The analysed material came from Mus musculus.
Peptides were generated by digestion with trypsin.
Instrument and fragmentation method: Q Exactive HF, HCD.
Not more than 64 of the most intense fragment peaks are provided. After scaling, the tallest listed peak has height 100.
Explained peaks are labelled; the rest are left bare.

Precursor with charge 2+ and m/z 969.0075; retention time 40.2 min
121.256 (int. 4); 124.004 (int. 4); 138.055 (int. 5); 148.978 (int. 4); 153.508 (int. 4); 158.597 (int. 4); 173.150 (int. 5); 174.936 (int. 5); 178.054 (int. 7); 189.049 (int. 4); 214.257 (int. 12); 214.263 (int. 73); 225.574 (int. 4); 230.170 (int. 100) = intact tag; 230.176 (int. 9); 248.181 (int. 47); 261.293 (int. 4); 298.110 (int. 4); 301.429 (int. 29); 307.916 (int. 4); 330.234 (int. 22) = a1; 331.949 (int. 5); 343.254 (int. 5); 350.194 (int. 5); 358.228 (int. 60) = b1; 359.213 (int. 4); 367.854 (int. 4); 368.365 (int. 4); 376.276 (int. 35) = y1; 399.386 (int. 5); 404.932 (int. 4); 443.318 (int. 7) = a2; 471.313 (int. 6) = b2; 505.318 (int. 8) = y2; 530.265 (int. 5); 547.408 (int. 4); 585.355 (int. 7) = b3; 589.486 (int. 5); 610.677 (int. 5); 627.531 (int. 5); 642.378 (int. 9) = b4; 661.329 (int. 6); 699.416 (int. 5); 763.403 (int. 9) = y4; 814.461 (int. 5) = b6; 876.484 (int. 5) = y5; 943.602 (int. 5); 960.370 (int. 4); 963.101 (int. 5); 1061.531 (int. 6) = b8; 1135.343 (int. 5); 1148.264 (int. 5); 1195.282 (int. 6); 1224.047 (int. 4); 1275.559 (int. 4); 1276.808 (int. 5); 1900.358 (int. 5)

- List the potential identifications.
  * [TMT6plex]-QINGATC[Carbamidomethyl]SIEEEK[TMT6plex], probability 0.99

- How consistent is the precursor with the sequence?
  m/z (calc) = 969.0061; error = +1.4 ppm.

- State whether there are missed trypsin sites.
  No, none.